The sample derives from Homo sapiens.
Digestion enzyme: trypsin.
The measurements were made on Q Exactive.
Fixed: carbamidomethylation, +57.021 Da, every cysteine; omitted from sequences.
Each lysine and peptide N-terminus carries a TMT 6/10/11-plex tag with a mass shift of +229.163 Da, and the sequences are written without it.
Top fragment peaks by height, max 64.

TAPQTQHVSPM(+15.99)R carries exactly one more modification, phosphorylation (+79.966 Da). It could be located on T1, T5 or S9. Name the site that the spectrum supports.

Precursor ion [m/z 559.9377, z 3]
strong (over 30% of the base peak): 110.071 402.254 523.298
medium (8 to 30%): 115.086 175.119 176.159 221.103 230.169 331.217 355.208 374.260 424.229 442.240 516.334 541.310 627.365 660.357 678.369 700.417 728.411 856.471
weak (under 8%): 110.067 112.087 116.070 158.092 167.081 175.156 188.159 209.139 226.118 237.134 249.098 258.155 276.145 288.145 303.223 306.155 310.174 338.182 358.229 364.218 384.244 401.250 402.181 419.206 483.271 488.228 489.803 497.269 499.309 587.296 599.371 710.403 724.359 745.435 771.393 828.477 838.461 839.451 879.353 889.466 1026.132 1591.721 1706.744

The modification is on S9: TAPQTQHVS(+79.97)PM(+15.99)R. For b7++ at 497.269, b5 at 728.411 and b6 at 856.471, S9 gives a match and placement on T5 gives none. The observation of b2 at 402.254, b4 at 627.365 and b6 at 856.471 is consistent with S9 and inconsistent with T1.

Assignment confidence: 99%
Annotation:
ion	m/z
imm H	110.071
imm R-NH3	112.087
y1-NH3	158.092
y1	175.119
HV-CO internal	209.139
PQ internal	226.118
cleaved tag	230.169
HV internal	237.134
y2-CH4SO	258.155
a1	303.223
b1	331.217
y3-CH4SO	355.208
a2	374.260
b2-H2O	384.244
y3-NH3	402.181
b2	402.254
y3	419.206
y4-H3PO4	488.228
b7++	497.269
b3	499.309
y5-H3PO4	587.296
a4	599.371
b4	627.365
a5	700.417
b5-H2O	710.403
y6-H3PO4	724.359
b5	728.411
a6	828.477
b6-H2O	838.461
b6-NH3	839.451
b6	856.471